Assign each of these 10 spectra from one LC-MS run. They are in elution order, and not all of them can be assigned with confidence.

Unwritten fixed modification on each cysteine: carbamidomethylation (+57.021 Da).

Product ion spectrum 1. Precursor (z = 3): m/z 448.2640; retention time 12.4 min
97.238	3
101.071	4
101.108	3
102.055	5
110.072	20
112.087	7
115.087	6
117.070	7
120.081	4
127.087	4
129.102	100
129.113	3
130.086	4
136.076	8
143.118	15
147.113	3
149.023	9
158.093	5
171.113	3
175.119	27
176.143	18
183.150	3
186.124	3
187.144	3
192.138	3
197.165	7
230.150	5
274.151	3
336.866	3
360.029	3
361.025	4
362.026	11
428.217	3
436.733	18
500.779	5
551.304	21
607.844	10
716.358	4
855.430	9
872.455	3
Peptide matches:
1. KITKPLDRSER (confidence 0.98)
Theoretical neutral mass: 1341.7728 Da
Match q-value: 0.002
Precursor neutral mass: 1341.770 Da
Order not shown by the fragments: P5-D7, R8-E10
Assignments:
97.238	3	?
101.071	4	?
101.108	3	a1
102.055	5	immonium E
110.072	20	?
112.087	7	immonium R-17
115.087	6	?
117.070	7	?
120.081	4	?
127.087	4	?
129.102	100	?
129.113	3	immonium R
130.086	4	?
136.076	8	?
143.118	15	?
147.113	3	?
149.023	9	?
158.093	5	y1-17
171.113	3	?
175.119	27	y1
176.143	18	?
183.150	3	?
186.124	3	?
187.144	3	?
192.138	3	?
197.165	7	?
230.150	5	?
274.151	3	y4^2
336.866	3	?
360.029	3	?
361.025	4	?
362.026	11	?
428.217	3	y7-17^2
436.733	18	y7^2
500.779	5	y8^2
551.304	21	y9^2
607.844	10	y10^2
716.358	4	?
855.430	9	y7-17
872.455	3	y7

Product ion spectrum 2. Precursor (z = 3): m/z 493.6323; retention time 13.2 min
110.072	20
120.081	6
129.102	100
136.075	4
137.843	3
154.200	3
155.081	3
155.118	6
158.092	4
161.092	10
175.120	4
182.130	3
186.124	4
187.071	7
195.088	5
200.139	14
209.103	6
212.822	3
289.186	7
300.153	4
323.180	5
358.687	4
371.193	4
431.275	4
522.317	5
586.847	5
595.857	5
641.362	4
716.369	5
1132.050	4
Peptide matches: no confident match
Precursor neutral mass: 1477.875 Da

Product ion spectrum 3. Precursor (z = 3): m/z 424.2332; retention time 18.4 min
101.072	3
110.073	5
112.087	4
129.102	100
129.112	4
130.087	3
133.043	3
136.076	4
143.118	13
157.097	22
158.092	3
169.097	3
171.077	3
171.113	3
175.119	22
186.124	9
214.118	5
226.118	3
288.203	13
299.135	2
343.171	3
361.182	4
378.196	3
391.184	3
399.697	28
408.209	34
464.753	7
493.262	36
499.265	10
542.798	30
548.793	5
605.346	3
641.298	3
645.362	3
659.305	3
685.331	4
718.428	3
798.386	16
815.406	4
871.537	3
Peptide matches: no reliable match
Precursor neutral mass: 1269.678 Da

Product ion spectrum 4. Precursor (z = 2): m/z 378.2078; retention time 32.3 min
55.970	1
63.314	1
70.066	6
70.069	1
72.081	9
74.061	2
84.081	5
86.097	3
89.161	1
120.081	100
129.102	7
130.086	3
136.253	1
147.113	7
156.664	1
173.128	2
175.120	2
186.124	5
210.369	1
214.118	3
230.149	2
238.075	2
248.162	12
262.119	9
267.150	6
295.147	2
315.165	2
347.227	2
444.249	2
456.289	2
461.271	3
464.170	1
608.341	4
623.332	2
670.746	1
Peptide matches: not identified
Precursor neutral mass: 754.401 Da

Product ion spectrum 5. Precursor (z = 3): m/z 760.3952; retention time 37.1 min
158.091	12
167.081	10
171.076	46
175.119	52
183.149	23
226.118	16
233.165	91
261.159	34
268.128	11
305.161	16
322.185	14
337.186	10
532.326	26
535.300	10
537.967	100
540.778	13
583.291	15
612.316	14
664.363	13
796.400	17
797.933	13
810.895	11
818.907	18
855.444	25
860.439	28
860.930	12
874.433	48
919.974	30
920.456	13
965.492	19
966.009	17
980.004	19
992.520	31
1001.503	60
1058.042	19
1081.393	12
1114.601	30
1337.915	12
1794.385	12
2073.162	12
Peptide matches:
1. FLYEDQRGRPQASAQPIFR (confidence 0.90)
Theoretical neutral mass: 2278.1607 Da
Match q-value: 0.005
Precursor neutral mass: 2278.164 Da
Order not shown by the fragments: F1-L2, Y3-R7, G8-R9, P10-Q15, P16-I17
Assignments:
158.091	12	y1-17
167.081	10	?
171.076	46	?
175.119	52	y1
183.149	23	?
226.118	16	PQ internal
233.165	91	a2
261.159	34	b2
268.128	11	?
305.161	16	y2-17
322.185	14	y2
337.186	10	?
532.326	26	y4
535.300	10	?
537.967	100	?
540.778	13	?
583.291	15	b9^2
612.316	14	?
664.363	13	y12^2
796.400	17	?
797.933	13	y14-17^2
810.895	11	?
818.907	18	?
855.444	25	y15-17^2
860.439	28	?
860.930	12	?
874.433	48	b15^2
919.974	30	y16-17^2
920.456	13	?
965.492	19	?
966.009	17	?
980.004	19	?
992.520	31	?
1001.503	60	y17-17^2
1058.042	19	y18-17^2
1081.393	12	?
1114.601	30	y10
1337.915	12	?
1794.385	12	?
2073.162	12	?

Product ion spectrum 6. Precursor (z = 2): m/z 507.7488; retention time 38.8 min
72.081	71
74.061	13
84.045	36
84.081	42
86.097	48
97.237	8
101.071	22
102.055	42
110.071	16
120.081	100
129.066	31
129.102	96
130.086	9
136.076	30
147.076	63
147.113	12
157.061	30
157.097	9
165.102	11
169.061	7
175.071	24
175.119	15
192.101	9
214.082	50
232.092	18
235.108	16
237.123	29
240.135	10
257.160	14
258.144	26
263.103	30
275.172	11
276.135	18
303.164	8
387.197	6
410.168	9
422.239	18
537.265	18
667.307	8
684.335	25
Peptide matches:
1. SSGVFDFQK (confidence 0.98)
Theoretical neutral mass: 1013.4818 Da
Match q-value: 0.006
Precursor neutral mass: 1013.483 Da
Order not shown by the fragments: none
Assignments:
72.081	71	immonium V
74.061	13	?
84.045	36	immonium Q-17
84.081	42	immonium K-17
86.097	48	?
97.237	8	?
101.071	22	immonium Q
102.055	42	?
110.071	16	?
120.081	100	immonium F
129.066	31	?
129.102	96	y1-18
130.086	9	y1-17
136.076	30	?
147.076	63	a2
147.113	12	y1
157.061	30	b2-18
157.097	9	GV internal
165.102	11	?
169.061	7	?
175.071	24	b2
175.119	15	?
192.101	9	?
214.082	50	b3-18
232.092	18	b3
235.108	16	FD-28 internal
237.123	29	?
240.135	10	?
257.160	14	y2-18
258.144	26	y2-17
263.103	30	FD internal
275.172	11	y2
276.135	18	FQ internal
303.164	8	?
387.197	6	?
410.168	9	FDF internal
422.239	18	y3
537.265	18	y4
667.307	8	y5-17
684.335	25	y5

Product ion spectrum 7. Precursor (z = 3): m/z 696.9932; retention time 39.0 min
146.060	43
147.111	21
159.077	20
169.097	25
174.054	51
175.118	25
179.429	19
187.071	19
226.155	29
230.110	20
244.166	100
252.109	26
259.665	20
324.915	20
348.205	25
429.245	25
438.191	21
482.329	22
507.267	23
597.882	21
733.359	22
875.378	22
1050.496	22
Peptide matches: no peptide assigned
Precursor neutral mass: 2087.958 Da

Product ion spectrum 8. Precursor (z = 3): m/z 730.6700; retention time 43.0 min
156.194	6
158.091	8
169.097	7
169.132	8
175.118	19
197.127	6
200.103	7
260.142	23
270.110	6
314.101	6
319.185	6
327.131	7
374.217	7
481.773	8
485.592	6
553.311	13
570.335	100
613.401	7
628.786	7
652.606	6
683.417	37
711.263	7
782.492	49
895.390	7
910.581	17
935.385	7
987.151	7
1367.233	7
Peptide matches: not identified
Precursor neutral mass: 2188.988 Da

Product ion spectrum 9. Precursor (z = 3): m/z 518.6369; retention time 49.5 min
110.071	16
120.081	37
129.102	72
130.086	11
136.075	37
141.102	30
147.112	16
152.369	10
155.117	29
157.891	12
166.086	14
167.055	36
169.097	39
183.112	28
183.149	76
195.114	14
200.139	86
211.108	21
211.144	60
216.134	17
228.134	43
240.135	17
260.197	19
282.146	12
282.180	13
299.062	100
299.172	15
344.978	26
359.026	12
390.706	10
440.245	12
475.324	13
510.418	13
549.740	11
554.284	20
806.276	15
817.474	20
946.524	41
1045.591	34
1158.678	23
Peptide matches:
1. NLAPLVEDVQSKLK (confidence 0.99)
Theoretical neutral mass: 1552.8825 Da
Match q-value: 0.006
Precursor neutral mass: 1552.889 Da
Order not shown by the fragments: N1-L2, D8-Q10, S11-K12
Assignments:
110.071	16	?
120.081	37	?
129.102	72	y1-18
130.086	11	y1-17
136.075	37	?
141.102	30	?
147.112	16	y1
152.369	10	?
155.117	29	?
157.891	12	?
166.086	14	?
167.055	36	?
169.097	39	?
183.112	28	?
183.149	76	?
195.114	14	?
200.139	86	a2
211.108	21	b2-17
211.144	60	?
216.134	17	?
228.134	43	b2
240.135	17	?
260.197	19	y2
282.146	12	b3-17
282.180	13	LAP internal
299.062	100	?
299.172	15	b3
344.978	26	?
359.026	12	?
390.706	10	?
440.245	12	?
475.324	13	y4
510.418	13	?
549.740	11	?
554.284	20	PLVED internal
806.276	15	?
817.474	20	y7
946.524	41	y8
1045.591	34	y9
1158.678	23	y10

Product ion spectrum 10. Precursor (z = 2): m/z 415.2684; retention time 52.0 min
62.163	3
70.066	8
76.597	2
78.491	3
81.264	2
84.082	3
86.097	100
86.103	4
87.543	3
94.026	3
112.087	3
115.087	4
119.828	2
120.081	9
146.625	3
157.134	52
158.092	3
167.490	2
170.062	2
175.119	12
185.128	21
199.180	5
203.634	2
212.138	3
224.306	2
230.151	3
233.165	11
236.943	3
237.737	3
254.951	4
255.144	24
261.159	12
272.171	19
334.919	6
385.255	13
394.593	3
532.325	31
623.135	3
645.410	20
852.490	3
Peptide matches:
1. ALLFIPR (confidence 0.85)
2. none of these (confidence 0.15)
Theoretical neutral mass: 828.5222 Da
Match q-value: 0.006
Precursor neutral mass: 828.522 Da
Order not shown by the fragments: A1-L2
Assignments:
62.163	3	?
70.066	8	immonium P
76.597	2	?
78.491	3	?
81.264	2	?
84.082	3	?
86.097	100	immonium L/I
86.103	4	?
87.543	3	?
94.026	3	?
112.087	3	immonium R-17
115.087	4	?
119.828	2	?
120.081	9	immonium F
146.625	3	?
157.134	52	a2
158.092	3	y1-17
167.490	2	?
170.062	2	?
175.119	12	y1
185.128	21	b2
199.180	5	?
203.634	2	?
212.138	3	?
224.306	2	?
230.151	3	?
233.165	11	LF-28 internal
236.943	3	?
237.737	3	?
254.951	4	?
255.144	24	y2-17
261.159	12	LF internal
272.171	19	y2
334.919	6	?
385.255	13	y3
394.593	3	?
532.325	31	y4
623.135	3	?
645.410	20	y5
852.490	3	?

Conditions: The analysed material came from Rattus rattus. Experimental condition: material: limb bone; extract: acid-insoluble guanidine hydrochloride extract. Digestion protease: trypsin. The mass spectrometer was Q Exactive HF.